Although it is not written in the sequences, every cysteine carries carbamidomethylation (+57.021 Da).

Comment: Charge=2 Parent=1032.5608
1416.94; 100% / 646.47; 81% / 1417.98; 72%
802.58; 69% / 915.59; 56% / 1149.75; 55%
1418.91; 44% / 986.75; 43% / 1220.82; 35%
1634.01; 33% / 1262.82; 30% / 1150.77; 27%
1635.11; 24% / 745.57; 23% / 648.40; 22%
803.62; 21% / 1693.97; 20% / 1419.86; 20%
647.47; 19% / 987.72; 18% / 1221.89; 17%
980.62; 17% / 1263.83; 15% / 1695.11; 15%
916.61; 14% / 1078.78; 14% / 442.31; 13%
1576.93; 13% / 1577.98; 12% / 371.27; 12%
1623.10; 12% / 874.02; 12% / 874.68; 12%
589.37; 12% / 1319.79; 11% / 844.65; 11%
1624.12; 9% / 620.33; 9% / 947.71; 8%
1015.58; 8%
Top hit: GFIIGCPVAYALGVGFAPVR (prob. 99%)
Modifications: only the fixed ones | Molecular formula: C98H150N24O23S | Monoisotopic mass: 2063.1026 Da | Share of listed intensity explained: 88% | Bonds covered: 12 of 19 | Organism: Bacillus subtilis | Measured neutral mass: 2063.107 Da
Peak labels: 371.27 -> y3 | 442.31 -> y4 | 589.37 -> y5 | 646.47 -> y6 | 647.47 -> y6 isotope | 648.40 -> b6 | 745.57 -> y7 or b7 | 802.58 -> y8 | 803.62 -> y8 isotope | 844.65 -> b8 | 874.02 -> y17++ | 915.59 -> b9 or y9 | 986.75 -> y10 | 987.72 -> y10 isotope | 1078.78 -> b10 | 1149.75 -> y11 | 1150.77 -> y11 isotope | 1220.82 -> y12 | 1221.89 -> y12 isotope | 1262.82 -> b12 | 1263.83 -> b12 isotope | 1319.79 -> b13 or y13 | 1416.94 -> y14 | 1417.98 -> y14 isotope | 1576.93 -> y15 | 1577.98 -> y15 isotope | 1623.10 -> b16 | 1624.12 -> b16 isotope | 1634.01 -> y16 | 1635.11 -> y16 isotope | 1693.97 -> b17 | 1695.11 -> b17 isotope

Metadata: Source organism: Bacillus subtilis subsp. subtilis str. 168. Experimental condition: strain: 168 trp+; material: cells (intracellular proteins); extract: Arg-C digest; method: LTQ Orbitrap Elite, CID. The fragments were produced by CID. Fragment tolerance: 0.5 m/z.